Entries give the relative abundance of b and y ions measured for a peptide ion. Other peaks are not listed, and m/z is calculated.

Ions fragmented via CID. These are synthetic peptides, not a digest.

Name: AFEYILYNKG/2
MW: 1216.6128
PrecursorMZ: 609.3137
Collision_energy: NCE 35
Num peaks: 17
204.134 2 y2
219.113 6 b2
318.177 9 y3
348.155 8 b3
481.241 35 y4
500.261 7 y8++
511.219 20 b4
571.798 100 b9++
573.795 6 y9++
594.325 28 y5
624.303 69 b5
707.409 15 y6
737.387 61 b6
870.472 17 y7
900.450 20 b7
999.515 14 y8
1014.493 10 b8

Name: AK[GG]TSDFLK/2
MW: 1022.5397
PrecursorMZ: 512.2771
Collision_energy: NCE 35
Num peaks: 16
147.113 2 y1
260.197 5 y2
261.650 2 y4++
314.182 26 b2
355.690 19 y6++
407.265 32 y3
415.230 9 b3
439.224 7 b7++
476.759 18 y7++
502.262 2 b4
522.292 4 y4
609.324 18 y5
617.289 16 b5
710.372 100 y6
764.357 8 b6
877.441 18 b7

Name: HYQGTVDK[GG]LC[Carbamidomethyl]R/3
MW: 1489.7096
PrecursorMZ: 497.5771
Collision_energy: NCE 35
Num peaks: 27
175.119 16 y1
215.098 4 b3++
243.608 2 b4++
294.132 7 b5++
301.130 17 b2
335.150 96 y2
343.666 1 b6++
345.689 46 y4++
403.203 52 y5++
429.188 9 b3
448.234 100 y3
452.737 23 y6++
486.210 14 b4
503.261 1 y7++
522.249 14 b8++
531.772 3 y8++
578.791 10 b9++
587.257 55 b5
595.801 4 y9++
658.806 15 b10++
677.333 14 y10++
686.326 46 b6
690.372 26 y4
801.353 27 b7
805.398 41 y5
904.467 5 y6
1062.536 1 y8

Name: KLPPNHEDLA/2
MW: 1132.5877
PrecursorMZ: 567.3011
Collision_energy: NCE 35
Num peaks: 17
203.139 2 y2
242.186 12 b2
339.239 1 b3
408.722 1 b7++
447.209 29 y4
466.235 20 b8++
503.254 5 y9++
522.777 67 b9++
550.335 11 b5
584.267 2 y5
687.394 4 b6
698.310 3 y6
795.363 8 y7
816.436 4 b7
892.416 100 y8
931.463 5 b8
1005.500 12 y9

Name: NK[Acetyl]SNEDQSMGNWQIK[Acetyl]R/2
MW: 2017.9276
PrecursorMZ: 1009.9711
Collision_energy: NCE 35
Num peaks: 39
285.156 3 b2
345.224 25 y2
372.188 7 b3
458.309 25 y3
473.199 2 b8++
486.231 2 b4
537.779 2 y8++
567.230 1 b10++
581.295 3 y9++
586.367 47 y4
615.273 14 b5
645.325 2 y10++
717.291 5 b12++
730.300 24 b6
767.359 8 y12++
772.446 42 y5
781.320 1 b13++
824.381 8 y13++
858.359 18 b7
867.897 10 y14++
886.489 31 y6
922.915 6 b15++
943.511 100 y7
945.391 18 b8
952.950 12 y15++
1074.551 29 y8
1076.431 24 b9
1133.453 8 b10
1161.583 45 y9
1247.496 19 b11
1289.642 31 y10
1404.669 27 y11
1433.575 14 b12
1533.711 13 y12
1561.634 6 b13
1647.754 14 y13
1674.718 13 b14
1734.786 25 y14
1844.823 14 b15

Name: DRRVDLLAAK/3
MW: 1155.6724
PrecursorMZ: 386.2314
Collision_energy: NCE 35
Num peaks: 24
136.571 2 b2++
147.113 11 y1
201.639 8 y4++
214.622 2 b3++
218.150 3 y2
258.181 6 y5++
264.156 9 b4++
272.135 13 b2
289.187 7 y3
315.695 10 y6++
321.670 66 b5++
365.229 8 y7++
378.212 13 b6++
402.271 5 y4
428.236 9 b3
434.754 19 b7++
443.279 10 y8++
470.272 88 b8++
505.791 100 b9++
515.355 39 y5
521.330 2 y9++
527.305 3 b4
630.382 2 y6
642.332 2 b5

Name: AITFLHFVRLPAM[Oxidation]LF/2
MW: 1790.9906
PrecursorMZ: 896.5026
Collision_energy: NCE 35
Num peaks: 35
279.170 2 y2
286.176 1 b3
415.732 6 b7++
426.206 2 y3
433.245 7 b4
465.266 2 b8++
497.243 3 y4
543.316 3 b9++
546.329 5 b5
555.312 3 y9++
594.296 20 y5
599.858 5 b10++
623.842 11 y10++
648.385 7 b11++
680.384 3 y11++
683.388 26 b6
707.380 17 y6
753.918 6 y12++
757.421 61 b13++
804.442 43 y13++
813.963 100 b14++
830.456 27 b7
860.984 7 y14++
863.481 62 y7
929.524 17 b8
962.549 22 y8
1085.625 23 b9
1109.618 26 y9
1198.709 37 b10
1246.677 24 y10
1295.762 2 b11
1359.761 4 y11
1366.799 4 b12
1506.829 1 y12
1513.835 2 b13

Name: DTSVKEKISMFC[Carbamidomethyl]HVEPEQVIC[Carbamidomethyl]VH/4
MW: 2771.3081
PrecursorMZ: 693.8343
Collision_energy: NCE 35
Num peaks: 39
255.145 4 y2
264.634 2 y4++
373.862 4 b10+++
415.176 16 y3
442.718 4 y7++
451.253 4 b8++
521.915 5 b13+++
528.260 46 y4
554.937 5 b14+++
555.766 5 y9++
560.289 5 b10++
624.613 4 y15+++
627.328 36 y5
660.320 4 b6
662.307 4 y16+++
673.830 14 y11++
705.006 2 y17+++
755.387 20 y6
782.368 34 b13++
786.720 4 b20+++
788.415 16 b7
790.718 5 y19+++
823.741 9 y20+++
827.379 5 y13++
831.903 25 b14++
840.064 11 b21+++
852.752 12 y21+++
873.087 5 b22+++
884.429 7 y7
892.899 5 y14++
896.424 100 b15++
901.499 5 b8
936.416 20 y15++
981.482 30 y8
1009.471 34 b17++
1073.501 43 b18++
1110.525 5 y9
1123.035 16 b19++
1179.577 4 b20++

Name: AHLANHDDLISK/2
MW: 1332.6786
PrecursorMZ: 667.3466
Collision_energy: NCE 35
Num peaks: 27
209.103 31 b2
234.145 23 y2
322.187 46 b3
347.229 8 y3
393.224 13 b4
437.694 8 b8++
460.313 35 y4
471.238 3 y8++
494.236 20 b9++
506.757 1 y9++
507.267 13 b5
550.778 15 b10++
563.299 57 y10++
575.340 26 y5
594.294 20 b11++
631.828 40 y11++
644.326 12 b6
690.367 17 y6
759.353 24 b7
827.426 29 y7
874.380 41 b8
941.469 49 y8
987.464 24 b9
1012.506 100 y9
1100.548 74 b10
1125.590 95 y10
1187.580 9 b11

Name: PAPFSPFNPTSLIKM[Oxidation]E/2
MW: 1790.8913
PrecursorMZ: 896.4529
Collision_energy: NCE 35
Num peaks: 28
295.096 5 y2
413.218 3 b4
423.191 8 y3
467.749 1 y8++
500.250 2 b5
536.275 7 y4
597.303 3 b6
646.831 5 y11++
649.359 3 y5
690.347 6 y12++
736.391 4 y6
744.372 5 b7
749.409 1 b14++
763.882 3 y13++
812.408 100 y14++
822.926 10 b15++
847.927 9 y15++
858.414 10 b8
934.491 13 y8
955.467 1 b9
1048.534 2 y9
1056.515 1 b10
1292.656 15 y11
1369.715 11 b13
1379.688 1 y12
1497.810 8 b14
1526.756 3 y13
1694.846 1 y15

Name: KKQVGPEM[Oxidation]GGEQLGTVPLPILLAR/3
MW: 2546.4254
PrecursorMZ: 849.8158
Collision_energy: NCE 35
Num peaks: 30
484.324 1 b4
541.346 1 b5
579.285 2 b11++
643.314 4 b12++
682.461 9 y6
699.856 19 b13++
728.367 7 b14++
760.464 1 y14++
767.441 2 b7
778.891 7 b15++
788.975 2 y15++
795.545 3 y7
817.485 3 y16++
828.425 60 b16++
876.951 2 b17++
892.598 100 y8
914.476 1 b8
933.493 5 b18++
991.666 8 y9
1004.051 2 y19++
1032.562 3 y20++
1038.562 1 b20++
1082.096 1 y21++
1092.714 7 y10
1095.104 1 b21++
1146.125 1 y22++
1149.735 16 y11
1151.646 3 b22++
1157.562 2 b11
1262.819 3 y12